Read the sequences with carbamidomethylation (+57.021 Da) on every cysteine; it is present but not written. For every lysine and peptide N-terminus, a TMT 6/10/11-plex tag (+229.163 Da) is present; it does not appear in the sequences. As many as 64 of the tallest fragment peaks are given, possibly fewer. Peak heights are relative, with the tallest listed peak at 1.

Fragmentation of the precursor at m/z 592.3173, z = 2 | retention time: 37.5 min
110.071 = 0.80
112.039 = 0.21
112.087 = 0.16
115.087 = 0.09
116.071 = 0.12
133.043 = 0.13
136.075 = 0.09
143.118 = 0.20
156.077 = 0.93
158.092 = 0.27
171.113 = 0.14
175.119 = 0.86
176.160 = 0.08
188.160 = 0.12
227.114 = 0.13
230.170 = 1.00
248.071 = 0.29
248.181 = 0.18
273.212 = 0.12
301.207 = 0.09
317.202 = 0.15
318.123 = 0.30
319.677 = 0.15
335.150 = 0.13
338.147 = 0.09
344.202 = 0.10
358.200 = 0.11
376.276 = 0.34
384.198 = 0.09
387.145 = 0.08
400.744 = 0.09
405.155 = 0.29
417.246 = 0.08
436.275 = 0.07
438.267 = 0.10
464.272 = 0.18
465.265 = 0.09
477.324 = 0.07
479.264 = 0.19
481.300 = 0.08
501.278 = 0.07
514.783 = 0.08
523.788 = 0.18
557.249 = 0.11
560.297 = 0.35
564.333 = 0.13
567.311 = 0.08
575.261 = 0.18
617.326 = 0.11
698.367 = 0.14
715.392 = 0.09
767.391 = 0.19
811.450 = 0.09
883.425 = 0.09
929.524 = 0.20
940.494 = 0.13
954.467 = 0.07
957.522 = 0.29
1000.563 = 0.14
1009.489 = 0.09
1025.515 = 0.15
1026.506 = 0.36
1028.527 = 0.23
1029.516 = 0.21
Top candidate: AHEAELER (confidence 99%)
Theoretical neutral mass: 1182.6196 Da
Mass error: +0.4 ppm
Share of listed intensity explained: 34%
Bonds covered: 6 of 7
Species: Homo sapiens
Order taken from the database: L6-E7
Peak labels: 110.071 is imm(H), 112.087 is imm(R-NH3), 158.092 is y_1-NH3, 175.119 is y_1, 230.170 is tag ion, 273.212 is a_1, 301.207 is b_1, 319.677 is b_4++, 338.147 is internal HEA, 384.198 is b_5++, 417.246 is y_3, 438.267 is b_2, 567.311 is b_3, 617.326 is y_5, 767.391 is b_5, 883.425 is y_7

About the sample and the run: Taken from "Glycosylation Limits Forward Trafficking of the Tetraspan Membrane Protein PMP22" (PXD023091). Organism(s): Homo sapiens. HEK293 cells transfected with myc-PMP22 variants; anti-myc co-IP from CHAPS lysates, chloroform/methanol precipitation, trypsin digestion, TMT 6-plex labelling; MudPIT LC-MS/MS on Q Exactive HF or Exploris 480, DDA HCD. Sample conditions: strain: HEK293; material: cell lysate; treatment: anti-myc co-immunoprecipitation (PMP22 bait); extract: anti-myc immunoprecipitate; method: TMT 6-plex, MudPIT LC-MS/MS. Enzyme: trypsin. Method used for fragmentation: HCD.